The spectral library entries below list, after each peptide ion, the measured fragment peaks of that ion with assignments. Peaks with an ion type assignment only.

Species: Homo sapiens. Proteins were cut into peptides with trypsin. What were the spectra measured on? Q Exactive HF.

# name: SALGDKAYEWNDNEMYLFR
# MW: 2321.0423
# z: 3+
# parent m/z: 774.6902
mass  Rel. Int.  assignment
131.0817  100  a2
136.0761  18  imm. Y
159.0774  28  b2
159.0914  99  imm. W
175.1184  54  y1
322.1882  71  y2
435.2697  28  y3
598.3316  74  y4
729.3738  62  y5
935.4509  26  b9
972.4500  22  y7
1087.4788  24  y8
1201.5288  18  y9
END
Posterior probability: 0.99